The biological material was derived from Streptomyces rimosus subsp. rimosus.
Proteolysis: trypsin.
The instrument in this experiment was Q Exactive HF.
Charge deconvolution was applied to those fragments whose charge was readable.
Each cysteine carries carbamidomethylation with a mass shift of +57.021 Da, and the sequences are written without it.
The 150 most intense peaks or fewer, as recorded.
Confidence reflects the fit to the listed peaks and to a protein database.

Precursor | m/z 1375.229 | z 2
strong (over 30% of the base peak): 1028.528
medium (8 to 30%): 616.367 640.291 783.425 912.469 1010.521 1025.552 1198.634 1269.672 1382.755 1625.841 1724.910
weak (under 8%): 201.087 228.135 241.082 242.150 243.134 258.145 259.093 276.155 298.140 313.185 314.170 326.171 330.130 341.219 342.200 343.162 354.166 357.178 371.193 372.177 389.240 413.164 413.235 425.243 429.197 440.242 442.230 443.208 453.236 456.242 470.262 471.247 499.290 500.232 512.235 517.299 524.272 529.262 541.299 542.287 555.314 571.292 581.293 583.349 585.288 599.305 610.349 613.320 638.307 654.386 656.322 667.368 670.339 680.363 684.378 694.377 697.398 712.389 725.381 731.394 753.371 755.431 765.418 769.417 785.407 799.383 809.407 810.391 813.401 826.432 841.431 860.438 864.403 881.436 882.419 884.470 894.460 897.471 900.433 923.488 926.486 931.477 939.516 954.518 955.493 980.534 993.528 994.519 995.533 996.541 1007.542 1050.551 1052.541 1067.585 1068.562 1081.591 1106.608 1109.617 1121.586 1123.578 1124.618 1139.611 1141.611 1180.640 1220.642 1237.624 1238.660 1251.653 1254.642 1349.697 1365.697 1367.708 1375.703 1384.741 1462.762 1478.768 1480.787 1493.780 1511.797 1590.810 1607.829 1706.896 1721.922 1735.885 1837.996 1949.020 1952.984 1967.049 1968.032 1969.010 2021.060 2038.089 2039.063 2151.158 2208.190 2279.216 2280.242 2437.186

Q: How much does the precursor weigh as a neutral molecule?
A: The expression (m/z − 1.00728) × 2 evaluates to 2748.443 Da.

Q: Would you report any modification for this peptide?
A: No modifications to list.

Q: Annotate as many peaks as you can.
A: 276.155 -> y2+, 389.240 -> y3+, 517.299 -> y4+, 616.367 -> y5+, 731.394 -> y6+, 860.438 -> y7+, 931.477 -> y8+, 1028.528 -> y9+, 1141.611 -> y10+, 1198.634 -> y11+, 1269.672 -> y12+, 1382.755 -> y13+, 1511.797 -> y14+, 1625.841 -> y15+, 1724.910 -> y16+, 1837.996 -> y17+, 1967.049 -> y18+, 2038.089 -> y19+, 2151.158 -> y20+, 2208.190 -> y21+, 2279.216 -> y22+, 259.093 -> b2+, 372.177 -> b3+, 471.247 -> b4+, 542.287 -> b5+, 599.305 -> b6+, 712.389 -> b7+, 783.425 -> b8+, 912.469 -> b9+, 1025.552 -> b10+, 1124.618 -> b11+, 1238.660 -> b12+, 1367.708 -> b13+, 1480.787 -> b14+, 1721.922 -> b17+, 258.145 -> y2-H2O+, 499.290 -> y4-H2O+, 1010.521 -> y9-H2O+, 1251.653 -> y12-H2O+, 1493.780 -> y14-H2O+, 1607.829 -> y15-H2O+, 1706.896 -> y16-H2O+, 1949.020 -> y18-H2O+, 2021.060 -> y19-NH3+, 241.082 -> b2-H2O+, 354.166 -> b3-H2O+, 453.236 -> b4-H2O+, 524.272 -> b5-H2O+, 581.293 -> b6-H2O+, 694.377 -> b7-H2O+, 765.418 -> b8-H2O+, 894.460 -> b9-H2O+, 1007.542 -> b10-H2O+, 1106.608 -> b11-H2O+, 1349.697 -> b13-H2O+, 755.431 -> a8+, 884.470 -> a9+, 201.087 -> int(AE), 228.135 -> int(VQ), 242.150 -> int(QL), 243.134 -> int(EI), 298.140 -> int(PAE), 314.170 -> int(LAE), 341.219 -> int(VQL), 342.200 -> int(EIV), 343.162 -> int(VNE), 357.178 -> int(NEI), 371.193 -> int(QLE), 413.164 -> int(PAED), 470.262 -> int(VQLE), 512.235 -> int(PAEDV), 640.291 -> int(PAEDVQ)

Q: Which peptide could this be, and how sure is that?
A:
  EEIVAGLAEIVNEIAGIPAEDVQLEK 99%

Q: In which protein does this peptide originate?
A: Acyl carrier protein (acpP2, A0ABY3Z7A5), residues 6 to 31.

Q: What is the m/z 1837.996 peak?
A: The peak at m/z 1837.996 is y17+: the last 17 residues (IVNEIAGIPAEDVQLEK), charge 1+.

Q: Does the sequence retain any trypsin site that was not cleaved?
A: No.

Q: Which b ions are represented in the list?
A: b2, b3, b4, b5, b6, b7, b8, b9, b10, b11, b12, b13, b14 and b17.